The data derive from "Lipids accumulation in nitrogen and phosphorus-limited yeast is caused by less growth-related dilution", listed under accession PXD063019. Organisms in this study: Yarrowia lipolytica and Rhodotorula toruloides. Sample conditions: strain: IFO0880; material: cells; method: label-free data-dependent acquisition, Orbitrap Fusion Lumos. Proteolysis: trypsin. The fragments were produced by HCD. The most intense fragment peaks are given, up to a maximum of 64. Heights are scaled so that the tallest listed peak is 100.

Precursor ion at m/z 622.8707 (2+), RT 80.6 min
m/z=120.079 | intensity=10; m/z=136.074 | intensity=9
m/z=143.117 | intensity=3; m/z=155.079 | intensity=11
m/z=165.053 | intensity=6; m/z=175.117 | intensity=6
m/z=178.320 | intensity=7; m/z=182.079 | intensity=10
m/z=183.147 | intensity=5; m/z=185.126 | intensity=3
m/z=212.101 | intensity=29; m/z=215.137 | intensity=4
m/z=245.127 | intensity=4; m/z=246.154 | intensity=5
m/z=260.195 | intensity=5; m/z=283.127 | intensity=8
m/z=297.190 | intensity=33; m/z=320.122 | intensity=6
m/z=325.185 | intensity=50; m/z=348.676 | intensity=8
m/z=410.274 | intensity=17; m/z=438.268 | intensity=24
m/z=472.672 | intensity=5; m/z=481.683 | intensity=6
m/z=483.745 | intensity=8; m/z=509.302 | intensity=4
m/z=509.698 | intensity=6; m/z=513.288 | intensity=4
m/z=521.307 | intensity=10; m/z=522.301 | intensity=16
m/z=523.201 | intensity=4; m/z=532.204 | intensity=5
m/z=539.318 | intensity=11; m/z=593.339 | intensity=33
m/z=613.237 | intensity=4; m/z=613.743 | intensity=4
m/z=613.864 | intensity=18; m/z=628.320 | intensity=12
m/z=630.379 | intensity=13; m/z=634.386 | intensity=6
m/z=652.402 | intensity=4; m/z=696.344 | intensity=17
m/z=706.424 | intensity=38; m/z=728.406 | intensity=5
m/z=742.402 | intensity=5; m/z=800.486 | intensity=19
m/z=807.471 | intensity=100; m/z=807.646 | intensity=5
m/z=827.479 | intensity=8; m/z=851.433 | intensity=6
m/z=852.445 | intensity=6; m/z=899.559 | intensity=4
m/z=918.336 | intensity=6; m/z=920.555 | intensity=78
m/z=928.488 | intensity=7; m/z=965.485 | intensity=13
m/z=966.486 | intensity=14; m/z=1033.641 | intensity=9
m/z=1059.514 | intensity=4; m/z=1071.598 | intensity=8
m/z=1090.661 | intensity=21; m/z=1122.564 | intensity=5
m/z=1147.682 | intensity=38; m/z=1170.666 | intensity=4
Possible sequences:
1. PGGLLTLAYIAR | 99%
Chemical formula: C58H97N15O15 | Matched intensity: 67% | Bond coverage: 10 of 11 | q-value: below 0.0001 | Precursor neutral mass: 1243.727 Da
Peak annotations:
| m/z | ion |
|---|---|
| 136.074 | Imm-Y |
| 155.079 | b2 |
| 175.117 | y1 |
| 185.126 | int(LA) |
| 212.101 | b3 |
| 215.137 | int(LT) |
| 246.154 | y2 |
| 297.190 | a4 |
| 325.185 | b4 |
| 410.274 | a5 |
| 438.268 | b5 |
| 521.307 | b6-H2O |
| 522.301 | y4 |
| 539.318 | b6 |
| 593.339 | y5 |
| 613.864 | precursor-H2O(2+) |
| 634.386 | b7-H2O |
| 652.402 | b7 |
| 706.424 | y6 |
| 807.471 | y7 |
| 920.555 | y8 |
| 1033.641 | y9 |
| 1090.661 | y10 |
| 1147.682 | y11 |